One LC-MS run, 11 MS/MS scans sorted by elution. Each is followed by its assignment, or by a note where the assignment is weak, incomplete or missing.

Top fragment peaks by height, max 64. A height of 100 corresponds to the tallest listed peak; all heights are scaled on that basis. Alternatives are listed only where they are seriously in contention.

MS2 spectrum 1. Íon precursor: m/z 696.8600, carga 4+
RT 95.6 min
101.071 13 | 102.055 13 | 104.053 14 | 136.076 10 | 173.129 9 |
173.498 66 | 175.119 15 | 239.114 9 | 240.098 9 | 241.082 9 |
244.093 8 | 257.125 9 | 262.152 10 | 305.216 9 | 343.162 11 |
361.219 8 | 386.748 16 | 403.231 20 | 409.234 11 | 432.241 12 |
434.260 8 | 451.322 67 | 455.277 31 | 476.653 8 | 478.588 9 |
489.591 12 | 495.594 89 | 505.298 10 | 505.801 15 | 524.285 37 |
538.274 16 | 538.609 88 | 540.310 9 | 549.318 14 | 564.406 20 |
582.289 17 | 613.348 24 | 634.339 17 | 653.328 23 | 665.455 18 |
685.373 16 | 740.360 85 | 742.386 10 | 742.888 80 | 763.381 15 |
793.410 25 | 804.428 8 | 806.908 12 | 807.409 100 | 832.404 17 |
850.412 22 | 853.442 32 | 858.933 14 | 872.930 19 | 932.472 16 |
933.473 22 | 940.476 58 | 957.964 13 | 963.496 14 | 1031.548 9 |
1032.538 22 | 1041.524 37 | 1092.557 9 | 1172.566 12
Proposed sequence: [TMTpro]-EAEESLQQQQQEQEETLK[TMTpro] with an M+1 precursor (moderate, 80%)
Ions assigned: 101.071 is imm(Q), 102.055 is imm(E), 305.216 is whole tag, 434.260 is b1, 451.322 is y1, 505.298 is b2, 564.406 is y2, 634.339 is b3, 665.455 is y3, 763.381 is b4, 832.404 is b5-H2O, 850.412 is b5, 963.496 is b6

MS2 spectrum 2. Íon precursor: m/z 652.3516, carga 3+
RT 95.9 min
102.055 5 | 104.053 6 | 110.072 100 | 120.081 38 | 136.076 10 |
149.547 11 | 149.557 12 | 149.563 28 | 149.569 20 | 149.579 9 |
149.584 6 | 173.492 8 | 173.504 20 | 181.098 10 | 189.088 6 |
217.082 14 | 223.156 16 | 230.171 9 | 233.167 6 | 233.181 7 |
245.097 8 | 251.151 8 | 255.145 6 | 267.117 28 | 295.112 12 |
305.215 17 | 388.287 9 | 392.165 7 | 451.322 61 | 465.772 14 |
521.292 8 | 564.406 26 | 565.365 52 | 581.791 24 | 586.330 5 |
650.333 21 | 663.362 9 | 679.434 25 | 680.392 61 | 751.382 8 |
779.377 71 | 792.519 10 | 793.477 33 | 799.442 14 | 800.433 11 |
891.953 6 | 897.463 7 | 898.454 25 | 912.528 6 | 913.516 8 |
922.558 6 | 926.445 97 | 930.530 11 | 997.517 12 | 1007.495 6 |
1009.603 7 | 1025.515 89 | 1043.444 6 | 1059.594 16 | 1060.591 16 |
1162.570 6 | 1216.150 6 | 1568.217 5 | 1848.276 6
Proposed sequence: [TMTpro]-SEEEFVHIN[Deamidated]NK[TMTpro] (very strong, 98%)
Elemental formula: C74[13C]14H137N17[15N]4O28
Bond coverage: 9 of 10
Ions assigned: 102.055 is imm(E), 110.072 is imm(H), 120.081 is imm(F), 223.156 is int HI-CO, 251.151 is int HI, 305.215 is whole tag, 451.322 is y1, 465.772 is y5(2+), 521.292 is b2, 565.365 is y2, 581.791 is b7(2+), 650.333 is b3, 663.362 is y3-NH3, 680.392 is y3, 751.382 is a4, 779.377 is b4, 793.477 is y4, 898.454 is a5, 913.516 is y5-NH3, 926.445 is b5, 930.530 is y5, 997.517 is a6, 1007.495 is b6-H2O, 1025.515 is b6, 1162.570 is b7

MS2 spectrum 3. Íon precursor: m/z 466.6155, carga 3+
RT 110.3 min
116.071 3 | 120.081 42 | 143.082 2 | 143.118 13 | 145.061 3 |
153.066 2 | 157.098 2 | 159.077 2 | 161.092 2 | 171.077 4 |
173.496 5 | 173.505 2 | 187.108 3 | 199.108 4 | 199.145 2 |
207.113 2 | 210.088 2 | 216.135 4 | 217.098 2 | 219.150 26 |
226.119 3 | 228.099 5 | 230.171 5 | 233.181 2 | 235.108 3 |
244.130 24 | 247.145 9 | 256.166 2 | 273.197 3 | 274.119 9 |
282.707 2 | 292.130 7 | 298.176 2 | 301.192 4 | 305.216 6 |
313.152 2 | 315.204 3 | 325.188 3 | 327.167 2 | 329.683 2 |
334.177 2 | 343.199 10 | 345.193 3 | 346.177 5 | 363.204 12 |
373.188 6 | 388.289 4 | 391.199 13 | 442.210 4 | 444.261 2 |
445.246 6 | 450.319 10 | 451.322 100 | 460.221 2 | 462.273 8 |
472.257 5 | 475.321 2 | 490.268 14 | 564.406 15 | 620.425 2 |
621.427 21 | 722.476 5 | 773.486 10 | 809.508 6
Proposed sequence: VFSGVVSTGLK[TMTpro] (very strong, 99%)
Elemental formula: C58[13C]7H109N13[15N]2O18
Bond coverage: 9 of 10
Ions assigned: 120.081 is imm(F), 145.061 is int SG, 157.098 is int GV, 159.077 is int TG, 187.108 is int VS, 199.145 is int VV, 207.113 is int FS-CO, 217.098 is int FS-H2O, 219.150 is a2, 226.119 is int SGV-H2O, 235.108 is int FS, 244.130 is int SGV, 247.145 is b2, 256.166 is int GVV, 274.119 is int FSG-H2O, 282.707 is y2(2+), 292.130 is int FSG, 305.216 is whole tag, 334.177 is b3, 343.199 is int SGVV, 363.204 is a4, 373.188 is b4-H2O, 391.199 is b4, 451.322 is y1, 462.273 is a5, 472.257 is b5-H2O, 490.268 is b5, 564.406 is y2, 621.427 is y3, 722.476 is y4, 809.508 is y5

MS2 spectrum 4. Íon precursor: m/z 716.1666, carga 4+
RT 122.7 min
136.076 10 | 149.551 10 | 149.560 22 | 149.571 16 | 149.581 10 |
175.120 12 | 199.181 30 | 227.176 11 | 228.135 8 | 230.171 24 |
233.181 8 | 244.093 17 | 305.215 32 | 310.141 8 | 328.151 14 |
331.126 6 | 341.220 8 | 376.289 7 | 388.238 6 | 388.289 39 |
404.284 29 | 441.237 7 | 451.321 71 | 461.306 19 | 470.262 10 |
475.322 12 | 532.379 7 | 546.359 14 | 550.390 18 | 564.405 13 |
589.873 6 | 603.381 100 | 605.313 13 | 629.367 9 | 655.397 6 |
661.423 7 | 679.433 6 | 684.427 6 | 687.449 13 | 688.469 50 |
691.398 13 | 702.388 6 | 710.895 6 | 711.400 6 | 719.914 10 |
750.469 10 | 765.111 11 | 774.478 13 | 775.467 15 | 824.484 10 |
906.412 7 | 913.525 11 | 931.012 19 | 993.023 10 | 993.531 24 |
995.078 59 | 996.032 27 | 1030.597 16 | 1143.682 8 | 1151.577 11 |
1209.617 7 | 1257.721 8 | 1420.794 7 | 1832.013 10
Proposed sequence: IINEVK[TMTpro]PTEIYNLGAQSHVK[TMTpro] (very strong, 99%)
Elemental formula: C117[13C]14H215N29[15N]4O37
Bond coverage: 13 of 19
Ions assigned: 136.076 is imm(Y), 199.181 is a2, 227.176 is b2, 305.215 is whole tag, 310.141 is int PTE-H2O, 328.151 is int PTE, 341.220 is b3, 441.237 is int PTEI, 451.321 is y1, 470.262 is b4, 532.379 is y2-H2O, 550.390 is y2, 629.367 is y9(2+), 661.423 is int EVK[TMTpro], 687.449 is y3, 702.388 is y10-NH3(2+), 710.895 is y10(2+), 711.400 is y10(2+) iso1, 765.111 is y15(3+), 774.478 is y4, 775.467 is int NEVK[TMTpro], 931.012 is y14(2+), 1030.597 is y7, 1143.682 is y8, 1257.721 is y9, 1420.794 is y10

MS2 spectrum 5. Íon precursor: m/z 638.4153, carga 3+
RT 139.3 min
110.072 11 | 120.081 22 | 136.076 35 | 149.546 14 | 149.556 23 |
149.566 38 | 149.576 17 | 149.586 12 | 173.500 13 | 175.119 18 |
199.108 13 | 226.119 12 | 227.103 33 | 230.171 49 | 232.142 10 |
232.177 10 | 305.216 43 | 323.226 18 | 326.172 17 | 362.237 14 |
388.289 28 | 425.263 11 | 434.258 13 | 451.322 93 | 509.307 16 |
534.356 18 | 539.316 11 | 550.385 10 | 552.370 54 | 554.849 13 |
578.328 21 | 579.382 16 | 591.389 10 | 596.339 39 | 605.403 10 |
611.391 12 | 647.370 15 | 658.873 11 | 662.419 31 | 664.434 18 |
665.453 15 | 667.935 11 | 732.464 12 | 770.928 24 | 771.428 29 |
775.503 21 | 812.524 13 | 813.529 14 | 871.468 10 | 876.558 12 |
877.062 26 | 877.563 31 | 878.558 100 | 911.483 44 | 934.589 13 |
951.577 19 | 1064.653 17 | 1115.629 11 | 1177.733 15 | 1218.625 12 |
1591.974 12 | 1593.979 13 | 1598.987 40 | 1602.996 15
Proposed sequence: [TMTpro]-ELK[TMTpro]ELIQK[TMTpro] (moderate, 80%)
Ions assigned: 305.216 is whole tag, 434.258 is b1, 451.322 is y1, 554.849 is b4(2+), 579.382 is y2, 611.391 is b5(2+), 667.935 is b6(2+), 934.589 is y5

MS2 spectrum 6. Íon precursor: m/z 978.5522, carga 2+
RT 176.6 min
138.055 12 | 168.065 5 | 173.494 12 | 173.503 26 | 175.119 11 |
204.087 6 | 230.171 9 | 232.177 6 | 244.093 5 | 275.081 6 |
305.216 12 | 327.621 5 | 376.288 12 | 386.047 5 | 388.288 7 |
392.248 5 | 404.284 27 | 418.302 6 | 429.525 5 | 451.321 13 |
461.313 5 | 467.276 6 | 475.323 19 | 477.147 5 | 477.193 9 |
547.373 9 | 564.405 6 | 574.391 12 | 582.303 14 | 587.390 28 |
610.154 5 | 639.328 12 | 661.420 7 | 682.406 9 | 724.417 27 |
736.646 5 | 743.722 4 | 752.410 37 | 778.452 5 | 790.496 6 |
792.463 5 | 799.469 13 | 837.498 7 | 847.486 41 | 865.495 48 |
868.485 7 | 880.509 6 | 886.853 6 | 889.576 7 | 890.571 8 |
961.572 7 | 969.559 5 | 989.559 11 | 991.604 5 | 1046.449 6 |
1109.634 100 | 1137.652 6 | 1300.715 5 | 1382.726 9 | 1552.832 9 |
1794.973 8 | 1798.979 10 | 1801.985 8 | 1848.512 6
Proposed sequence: [TMTpro]-VAVSADPNVPN[Deamidated]VIVTR (very strong, 98%)
Elemental formula: C80[13C]7H147N21[15N]2O27
Bond coverage: 8 of 15
Ions assigned: 175.119 is y1, 305.216 is whole tag, 376.288 is a1, 404.284 is b1, 475.323 is b2, 574.391 is b3, 587.390 is y5, 661.420 is b4, 799.469 is y7, 847.486 is b6, 969.559 is precursor-H2O(2+), 1109.634 is y10, 1382.726 is y13, 1552.832 is y15

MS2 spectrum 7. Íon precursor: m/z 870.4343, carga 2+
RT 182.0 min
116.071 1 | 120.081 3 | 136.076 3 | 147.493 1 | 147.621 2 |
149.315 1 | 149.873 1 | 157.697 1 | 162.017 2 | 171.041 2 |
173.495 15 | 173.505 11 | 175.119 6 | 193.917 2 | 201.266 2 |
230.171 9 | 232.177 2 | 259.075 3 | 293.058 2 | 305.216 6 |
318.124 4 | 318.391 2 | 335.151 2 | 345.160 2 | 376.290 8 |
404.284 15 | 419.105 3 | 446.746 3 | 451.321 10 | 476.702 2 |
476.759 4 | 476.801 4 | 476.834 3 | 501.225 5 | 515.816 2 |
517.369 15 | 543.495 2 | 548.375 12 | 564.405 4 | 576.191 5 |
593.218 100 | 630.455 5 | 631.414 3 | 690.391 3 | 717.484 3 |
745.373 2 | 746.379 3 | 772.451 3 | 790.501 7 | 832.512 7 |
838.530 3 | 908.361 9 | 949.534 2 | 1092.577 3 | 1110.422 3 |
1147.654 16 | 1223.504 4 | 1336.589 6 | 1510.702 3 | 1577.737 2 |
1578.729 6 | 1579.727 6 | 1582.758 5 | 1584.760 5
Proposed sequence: unknown

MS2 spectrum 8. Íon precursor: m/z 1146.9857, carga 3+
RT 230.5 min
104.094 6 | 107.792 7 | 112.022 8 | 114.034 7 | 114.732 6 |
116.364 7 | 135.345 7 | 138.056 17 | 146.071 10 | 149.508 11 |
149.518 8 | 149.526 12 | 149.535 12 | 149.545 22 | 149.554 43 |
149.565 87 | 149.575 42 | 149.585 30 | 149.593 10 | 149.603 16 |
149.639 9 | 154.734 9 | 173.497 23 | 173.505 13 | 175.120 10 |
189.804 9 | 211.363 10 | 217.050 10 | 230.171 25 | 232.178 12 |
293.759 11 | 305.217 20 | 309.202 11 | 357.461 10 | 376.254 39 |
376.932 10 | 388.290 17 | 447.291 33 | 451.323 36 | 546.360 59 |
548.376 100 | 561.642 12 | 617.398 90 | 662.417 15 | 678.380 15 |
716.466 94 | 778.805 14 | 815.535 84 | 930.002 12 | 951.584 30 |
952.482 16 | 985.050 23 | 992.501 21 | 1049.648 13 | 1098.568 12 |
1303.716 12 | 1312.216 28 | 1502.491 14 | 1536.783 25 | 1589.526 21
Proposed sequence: [TMTpro]-AAVAVVPLLSEDK[TMTpro]PVTMSETENPK[TMTpro] with an M+1 precursor (very strong, 99%)
Elemental formula: C134[13C]21H260N30[15N]6O47S
Bond coverage: 12 of 23
Ions assigned: 305.217 is whole tag, 376.254 is b1, 447.291 is b2, 451.323 is y1, 546.360 is b3, 548.376 is y2, 617.398 is b4, 662.417 is y3, 716.466 is b5, 815.535 is b6, 951.584 is b13(2+), 985.050 is y12(2+), 1049.648 is b15(2+), 1098.568 is y14-NH3(2+), 1312.216 is y18(2+)

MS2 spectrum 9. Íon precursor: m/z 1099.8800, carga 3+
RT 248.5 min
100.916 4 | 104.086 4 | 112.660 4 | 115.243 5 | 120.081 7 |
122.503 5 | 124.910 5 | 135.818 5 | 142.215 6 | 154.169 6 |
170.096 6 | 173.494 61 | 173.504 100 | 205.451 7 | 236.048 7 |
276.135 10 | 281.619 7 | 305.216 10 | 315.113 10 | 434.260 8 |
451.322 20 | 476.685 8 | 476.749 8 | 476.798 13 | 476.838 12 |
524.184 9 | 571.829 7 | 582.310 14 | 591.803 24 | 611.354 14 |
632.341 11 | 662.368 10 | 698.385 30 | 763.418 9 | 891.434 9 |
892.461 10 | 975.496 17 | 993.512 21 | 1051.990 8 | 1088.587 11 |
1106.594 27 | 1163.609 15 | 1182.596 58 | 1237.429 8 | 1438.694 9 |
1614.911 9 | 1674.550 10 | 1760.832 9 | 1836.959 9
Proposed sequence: [TMTpro]-ELDTETLGTC[Carbamidomethyl]TDFQVVPGC[Carbamidomethyl]GISC[Carbamidomethyl]K[TMTpro] with an M+2 precursor (strong, 90%)
Elemental formula: C127[13C]14H229N31[15N]4O48S3
Bond coverage: 11 of 23
Ions assigned: 120.081 is imm(F), 276.135 is int FQ, 305.216 is whole tag, 315.113 is int PGC[Carbamidomethyl], 434.260 is b1, 451.322 is y1, 524.184 is int C[Carbamidomethyl]TDF, 591.803 is y8(2+), 611.354 is y2, 662.368 is b3, 698.385 is y3, 763.418 is b4, 892.461 is b5, 975.496 is b6-H2O, 993.512 is b6, 1088.587 is b7-H2O, 1106.594 is b7, 1163.609 is b8, 1182.596 is y8

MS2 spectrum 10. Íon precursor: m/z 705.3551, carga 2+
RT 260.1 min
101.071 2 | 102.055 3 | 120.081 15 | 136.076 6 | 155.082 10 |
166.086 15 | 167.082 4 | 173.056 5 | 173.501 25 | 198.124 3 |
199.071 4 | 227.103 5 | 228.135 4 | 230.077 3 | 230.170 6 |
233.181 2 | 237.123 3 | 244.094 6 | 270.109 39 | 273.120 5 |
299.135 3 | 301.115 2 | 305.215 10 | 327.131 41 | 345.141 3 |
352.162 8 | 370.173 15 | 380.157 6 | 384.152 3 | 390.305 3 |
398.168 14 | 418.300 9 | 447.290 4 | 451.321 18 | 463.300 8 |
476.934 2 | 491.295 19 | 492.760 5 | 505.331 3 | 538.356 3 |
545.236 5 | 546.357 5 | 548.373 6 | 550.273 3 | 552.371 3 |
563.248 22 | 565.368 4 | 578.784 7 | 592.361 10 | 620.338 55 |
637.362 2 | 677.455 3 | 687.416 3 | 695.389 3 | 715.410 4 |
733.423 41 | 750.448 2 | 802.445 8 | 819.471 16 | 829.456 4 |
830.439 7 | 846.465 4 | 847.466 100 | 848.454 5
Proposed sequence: [TMTpro]-WELNPGDGAF (very strong, 99%)
Elemental formula: C59[13C]7H93N13[15N]2O19
Bond coverage: 6 of 9
Ions assigned: 102.055 is imm(E), 120.081 is imm(F), 155.082 is int PG, 166.086 is y1, 173.056 is int GD, 228.135 is int LN, 230.077 is int GDG, 237.123 is y2, 244.094 is int DGA, 270.109 is int PGD, 301.115 is int GDGA, 305.215 is whole tag, 327.131 is int PGDG, 384.152 is int NPGD, 398.168 is int PGDGA, 463.300 is a1, 491.295 is b1, 545.236 is y6-H2O, 563.248 is y6, 620.338 is b2, 715.410 is b3-H2O, 733.423 is b3, 819.471 is a4, 829.456 is b4-H2O, 830.439 is b4-NH3, 847.466 is b4

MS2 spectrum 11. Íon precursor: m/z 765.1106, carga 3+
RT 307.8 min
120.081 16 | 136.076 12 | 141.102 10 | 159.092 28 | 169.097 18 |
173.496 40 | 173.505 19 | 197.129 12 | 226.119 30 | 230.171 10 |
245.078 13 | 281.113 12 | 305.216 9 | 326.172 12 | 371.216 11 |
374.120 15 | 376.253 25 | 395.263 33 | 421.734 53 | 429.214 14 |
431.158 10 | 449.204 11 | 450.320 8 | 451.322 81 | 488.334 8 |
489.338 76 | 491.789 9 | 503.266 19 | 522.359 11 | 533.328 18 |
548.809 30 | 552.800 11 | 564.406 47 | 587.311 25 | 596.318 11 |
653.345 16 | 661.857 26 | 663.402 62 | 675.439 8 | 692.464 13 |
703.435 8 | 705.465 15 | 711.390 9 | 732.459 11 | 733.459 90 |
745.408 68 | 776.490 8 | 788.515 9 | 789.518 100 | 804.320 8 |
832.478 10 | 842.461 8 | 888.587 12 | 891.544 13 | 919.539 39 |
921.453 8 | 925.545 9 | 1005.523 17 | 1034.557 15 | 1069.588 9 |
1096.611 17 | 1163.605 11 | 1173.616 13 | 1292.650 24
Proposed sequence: [TMTpro]-ALPFWN[Deamidated]EEIVPQIK[TMTpro] (very strong, 99%)
Elemental formula: C97[13C]14H171N19[15N]4O28
Bond coverage: 12 of 13
Ions assigned: 120.081 is imm(F), 159.092 is imm(W), 197.129 is int VP, 226.119 is int PQ, 245.078 is int N[Deamidated]E, 305.216 is whole tag, 374.120 is int N[Deamidated]EE, 376.253 is b1, 395.263 is y4(2+), 431.158 is int WN[Deamidated]E, 451.322 is y1, 489.338 is b2, 564.406 is y2, 675.439 is y3-NH3, 692.464 is y3, 705.465 is a4, 733.459 is b4, 789.518 is y4, 804.320 is int PFWN[Deamidated]EE, 888.587 is y5, 891.544 is a5, 919.539 is b5, 1034.557 is b6, 1163.605 is b7, 1292.650 is b8

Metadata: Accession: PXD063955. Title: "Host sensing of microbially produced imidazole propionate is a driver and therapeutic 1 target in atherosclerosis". The sample originates from Mus musculus. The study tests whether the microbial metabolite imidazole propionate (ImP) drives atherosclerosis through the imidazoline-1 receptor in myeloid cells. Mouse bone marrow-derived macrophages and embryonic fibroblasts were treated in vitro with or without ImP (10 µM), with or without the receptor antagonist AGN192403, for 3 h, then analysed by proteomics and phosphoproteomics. Cells lysed in 2% SDS/TCEP buffer with protease and phosphatase inhibitors, boiled, clarified; protein digested and analysed by LC-MS/MS on an Orbitrap Fusion, likely isobaric-labelled multiplexes with peptide fractions. Proteins were cut into peptides with trypsin. Instrument: Orbitrap Fusion, HCD.